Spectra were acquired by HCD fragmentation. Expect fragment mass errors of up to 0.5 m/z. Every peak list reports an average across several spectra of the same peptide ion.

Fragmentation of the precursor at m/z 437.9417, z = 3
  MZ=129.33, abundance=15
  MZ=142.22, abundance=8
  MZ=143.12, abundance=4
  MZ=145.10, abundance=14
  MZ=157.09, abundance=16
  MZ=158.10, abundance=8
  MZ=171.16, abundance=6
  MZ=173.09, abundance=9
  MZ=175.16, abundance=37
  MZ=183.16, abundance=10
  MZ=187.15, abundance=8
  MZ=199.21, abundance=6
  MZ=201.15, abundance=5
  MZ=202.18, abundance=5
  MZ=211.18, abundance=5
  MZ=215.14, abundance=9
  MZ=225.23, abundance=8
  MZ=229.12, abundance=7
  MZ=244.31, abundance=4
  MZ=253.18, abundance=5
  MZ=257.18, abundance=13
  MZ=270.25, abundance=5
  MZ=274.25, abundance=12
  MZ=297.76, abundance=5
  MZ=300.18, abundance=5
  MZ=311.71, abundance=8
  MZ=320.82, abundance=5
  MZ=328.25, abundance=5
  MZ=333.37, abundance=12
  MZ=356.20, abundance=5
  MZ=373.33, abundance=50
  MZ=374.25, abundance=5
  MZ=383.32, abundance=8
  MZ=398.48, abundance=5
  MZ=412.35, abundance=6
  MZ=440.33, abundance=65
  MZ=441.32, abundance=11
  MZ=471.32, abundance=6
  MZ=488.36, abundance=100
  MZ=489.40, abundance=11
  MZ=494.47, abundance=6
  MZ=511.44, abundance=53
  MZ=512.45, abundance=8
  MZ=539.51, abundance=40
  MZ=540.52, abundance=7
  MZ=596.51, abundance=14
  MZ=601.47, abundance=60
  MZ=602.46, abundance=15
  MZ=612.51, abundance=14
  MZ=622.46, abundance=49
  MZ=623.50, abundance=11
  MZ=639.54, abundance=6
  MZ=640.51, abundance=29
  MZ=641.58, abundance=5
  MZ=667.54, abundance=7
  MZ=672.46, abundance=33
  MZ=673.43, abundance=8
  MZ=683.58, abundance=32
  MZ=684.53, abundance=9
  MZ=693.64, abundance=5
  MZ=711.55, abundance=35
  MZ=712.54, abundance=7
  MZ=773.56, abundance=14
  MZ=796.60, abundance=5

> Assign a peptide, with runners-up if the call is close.
RLLGVTALDVVR 0.99

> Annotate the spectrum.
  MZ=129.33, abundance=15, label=?
  MZ=142.22, abundance=8, label=?
  MZ=143.12, abundance=4, label=?
  MZ=145.10, abundance=14, label=?
  MZ=157.09, abundance=16, label=y1-H2O
  MZ=158.10, abundance=8, label=?
  MZ=171.16, abundance=6, label=?
  MZ=173.09, abundance=9, label=?
  MZ=175.16, abundance=37, label=y1
  MZ=183.16, abundance=10, label=?
  MZ=187.15, abundance=8, label=?
  MZ=199.21, abundance=6, label=?
  MZ=201.15, abundance=5, label=?
  MZ=202.18, abundance=5, label=?
  MZ=211.18, abundance=5, label=?
  MZ=215.14, abundance=9, label=?
  MZ=225.23, abundance=8, label=?
  MZ=229.12, abundance=7, label=?
  MZ=244.31, abundance=4, label=?
  MZ=253.18, abundance=5, label=?
  MZ=257.18, abundance=13, label=y2-NH3
  MZ=270.25, abundance=5, label=b2
  MZ=274.25, abundance=12, label=y2
  MZ=297.76, abundance=5, label=?
  MZ=300.18, abundance=5, label=?
  MZ=311.71, abundance=8, label=b6-H2O++
  MZ=320.82, abundance=5, label=b6++
  MZ=328.25, abundance=5, label=?
  MZ=333.37, abundance=12, label=?
  MZ=356.20, abundance=5, label=?
  MZ=373.33, abundance=50, label=y3
  MZ=374.25, abundance=5, label=y3 M+1
  MZ=383.32, abundance=8, label=b3
  MZ=398.48, abundance=5, label=?
  MZ=412.35, abundance=6, label=?
  MZ=440.33, abundance=65, label=b4
  MZ=441.32, abundance=11, label=b4 M+1
  MZ=471.32, abundance=6, label=y4-NH3
  MZ=488.36, abundance=100, label=y4
  MZ=489.40, abundance=11, label=y4 M+1
  MZ=494.47, abundance=6, label=?
  MZ=511.44, abundance=53, label=?
  MZ=512.45, abundance=8, label=?
  MZ=539.51, abundance=40, label=b5
  MZ=540.52, abundance=7, label=b5 M+1
  MZ=596.51, abundance=14, label=?
  MZ=601.47, abundance=60, label=y5
  MZ=602.46, abundance=15, label=y5 M+1
  MZ=612.51, abundance=14, label=?
  MZ=622.46, abundance=49, label=b6-H2O
  MZ=623.50, abundance=11, label=b6-H2O M+1
  MZ=639.54, abundance=6, label=?
  MZ=640.51, abundance=29, label=b6
  MZ=641.58, abundance=5, label=b6 M+1
  MZ=667.54, abundance=7, label=?
  MZ=672.46, abundance=33, label=y6
  MZ=673.43, abundance=8, label=y6 M+1
  MZ=683.58, abundance=32, label=?
  MZ=684.53, abundance=9, label=?
  MZ=693.64, abundance=5, label=?
  MZ=711.55, abundance=35, label=b7
  MZ=712.54, abundance=7, label=b7 M+1
  MZ=773.56, abundance=14, label=y7
  MZ=796.60, abundance=5, label=?

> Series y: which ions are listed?
y1, y2, y3, y4, y5, y6 and y7.

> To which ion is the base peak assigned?
m/z 488.36: y4, the last 4 residues (DVVR), charge 1+.

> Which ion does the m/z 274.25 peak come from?
Ion: y2. m/z: 274.25. Corresponds to the last 2 residues (VR), charge 1+.